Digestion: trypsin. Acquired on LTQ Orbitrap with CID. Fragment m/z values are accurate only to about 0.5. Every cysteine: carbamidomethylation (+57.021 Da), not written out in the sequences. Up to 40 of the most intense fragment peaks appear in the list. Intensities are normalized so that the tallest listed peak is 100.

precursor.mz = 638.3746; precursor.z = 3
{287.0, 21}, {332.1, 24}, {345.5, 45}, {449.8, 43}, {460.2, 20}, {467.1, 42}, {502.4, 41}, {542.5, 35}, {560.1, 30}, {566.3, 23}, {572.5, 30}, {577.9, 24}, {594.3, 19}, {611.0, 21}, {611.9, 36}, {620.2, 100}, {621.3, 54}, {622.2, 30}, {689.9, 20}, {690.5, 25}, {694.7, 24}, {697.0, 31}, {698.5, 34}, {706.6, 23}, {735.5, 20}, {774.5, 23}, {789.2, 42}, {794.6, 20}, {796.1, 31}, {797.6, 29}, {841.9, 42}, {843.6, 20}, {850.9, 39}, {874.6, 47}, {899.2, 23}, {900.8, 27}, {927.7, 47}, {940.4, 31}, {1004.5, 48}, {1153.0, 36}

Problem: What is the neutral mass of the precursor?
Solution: Multiplying (m/z − 1.00728) by 3 gives a neutral mass of 1912.102 Da.

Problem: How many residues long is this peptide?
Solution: A total of 17 residues.

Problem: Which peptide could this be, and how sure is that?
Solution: VILLEEVLNEATELSLK - probable

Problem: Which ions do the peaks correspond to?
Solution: y(4) = 460.2; y(6) = 690.5; y(9) = 1004.5; y(14)++ = 794.6; y(15)++ = 850.9

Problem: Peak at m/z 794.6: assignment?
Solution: The peak at m/z 794.6 is assigned to y(14)++, which represents the last 14 residues (LEEVLNEATELSLK), charge 2+.

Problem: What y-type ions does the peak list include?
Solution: y4, y6, y9, y14 and y15.

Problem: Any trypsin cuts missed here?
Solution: It has none.

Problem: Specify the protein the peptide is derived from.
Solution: Arginine--tRNA ligase (argS, A0A2T5IM40), residues 379 to 395.